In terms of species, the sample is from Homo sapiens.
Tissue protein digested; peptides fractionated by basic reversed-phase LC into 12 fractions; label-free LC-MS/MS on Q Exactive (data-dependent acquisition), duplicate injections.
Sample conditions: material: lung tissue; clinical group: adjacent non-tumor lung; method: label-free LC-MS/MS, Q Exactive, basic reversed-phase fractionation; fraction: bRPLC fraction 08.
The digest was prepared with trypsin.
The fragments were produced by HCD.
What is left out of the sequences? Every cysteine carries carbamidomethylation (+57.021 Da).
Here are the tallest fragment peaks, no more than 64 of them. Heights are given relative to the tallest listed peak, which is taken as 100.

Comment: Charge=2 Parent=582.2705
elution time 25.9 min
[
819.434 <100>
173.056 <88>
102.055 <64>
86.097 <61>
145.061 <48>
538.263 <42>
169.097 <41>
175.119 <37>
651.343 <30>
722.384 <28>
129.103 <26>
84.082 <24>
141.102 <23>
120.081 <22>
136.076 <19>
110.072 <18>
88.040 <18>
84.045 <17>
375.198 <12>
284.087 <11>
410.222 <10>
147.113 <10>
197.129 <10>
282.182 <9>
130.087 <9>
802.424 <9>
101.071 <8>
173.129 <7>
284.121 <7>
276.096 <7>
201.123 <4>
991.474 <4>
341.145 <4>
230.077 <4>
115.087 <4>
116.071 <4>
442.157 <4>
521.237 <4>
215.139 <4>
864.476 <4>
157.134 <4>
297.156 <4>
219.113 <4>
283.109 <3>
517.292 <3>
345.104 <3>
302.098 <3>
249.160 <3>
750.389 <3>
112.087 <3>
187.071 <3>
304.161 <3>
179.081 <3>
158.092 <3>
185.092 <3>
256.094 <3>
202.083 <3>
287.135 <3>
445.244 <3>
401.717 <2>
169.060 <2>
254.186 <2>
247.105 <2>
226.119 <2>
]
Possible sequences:
- (carb)-EGDPAIYAER (99%)
Chemical formula: C49H74N14O19; Calculated mass: 1162.5255 Da; Matched intensity: 74%; Source protein: Testin (TES, Q9UGI8); Organism: Homo sapiens; Precursor neutral mass: 1162.526 Da; Order not shown by the fragments: none
Explained peaks:
immonium E-H2O	84.045
immonium L/I	86.097
immonium D	88.040
immonium E	102.055
immonium R-NH3	112.087
immonium Y	136.076
int PA-CO	141.102
a1+	145.061
y1-NH3+	158.092
int PA	169.097
b1+	173.056
y1+	175.119
a2+	202.083
b2+	230.077
int PAI	282.182
y2-NH3+	287.135
y2+	304.161
int GDPA	341.145
b3+	345.104
y3+	375.198
y7++	410.222
b4+	442.157
int PAIY	445.244
y4-NH3+	521.237
y4+	538.263
y5+	651.343
y6+	722.384
y7+	819.434
y9+	991.474